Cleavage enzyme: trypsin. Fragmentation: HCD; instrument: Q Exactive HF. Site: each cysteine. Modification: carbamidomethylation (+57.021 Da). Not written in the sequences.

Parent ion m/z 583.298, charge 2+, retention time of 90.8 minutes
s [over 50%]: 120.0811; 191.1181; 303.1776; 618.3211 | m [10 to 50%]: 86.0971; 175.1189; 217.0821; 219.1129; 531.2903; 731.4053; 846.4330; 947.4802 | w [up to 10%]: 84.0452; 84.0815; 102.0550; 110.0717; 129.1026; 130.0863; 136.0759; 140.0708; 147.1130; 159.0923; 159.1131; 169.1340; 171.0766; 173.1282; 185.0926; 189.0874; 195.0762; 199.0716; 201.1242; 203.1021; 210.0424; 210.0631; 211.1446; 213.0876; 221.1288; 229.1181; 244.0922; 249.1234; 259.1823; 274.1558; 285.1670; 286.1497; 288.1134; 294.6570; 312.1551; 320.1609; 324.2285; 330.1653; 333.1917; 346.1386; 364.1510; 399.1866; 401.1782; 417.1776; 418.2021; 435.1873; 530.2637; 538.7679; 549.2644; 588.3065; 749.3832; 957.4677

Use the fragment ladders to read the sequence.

A neutral mass of 1164.581 Da follows from the precursor at m/z 583.298 with charge 2+.

Start at 19.018 (water plus a proton) and follow the y series from the C-terminus:
y1 175.1189: +156.1011 = R
y2 303.1776: +128.0587 = Q
y3 418.2021: +115.0245 = D
y4 531.2903: +113.0882 = L/I
y5 618.3211: +87.0308 = S
y6 731.4053: +113.0842 = L/I
y7 846.4330: +115.0277 = D
y8 947.4802: +101.0472 = T
From the last y ion to the whole peptide (MH+): 218.11 = a gap, perhaps A + F

Series: b; read from: N-terminus; start: a proton (1.007):
b2 219.1129: +218.1056 = a gap, perhaps A + F
b3 320.1609: +101.0480 = T
b4 435.1873: +115.0264 = D

Sequence with mass gaps: {218.1056}TDLSLDQR. L stands for leucine or isoleucine, which have the same mass.

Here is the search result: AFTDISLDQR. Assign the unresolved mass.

The gap of 218.1056 is AF, calculated 218.106.
Whole peptide: calculated 1164.578 Da, measured 1164.581.

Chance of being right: 99%
Explained peaks:
immonium Q-17 84.05
immonium L/I 86.10
immonium F 120.08
internal IS-28 173.13
y1 175.12
internal TD-28 189.09
a2 191.12
internal TD-18 199.07
internal IS 201.12
internal TD 217.08
b2 219.11
internal FT-28 221.13
internal DI 229.12
internal DQ 244.09
internal FT 249.12
y2-18 285.17
y2-17 286.15
y2 303.18
internal TDI-18 312.16
b3 320.16
internal TDI 330.17
internal FTD-18 346.14
internal FTD 364.15
y3-17 401.18
b4-18 417.18
y3 418.20
b4 435.19
b5-18 530.26
y4 531.29
y9-18^2 538.77
y5 618.32
y6 731.41
y7 846.43
y8 947.48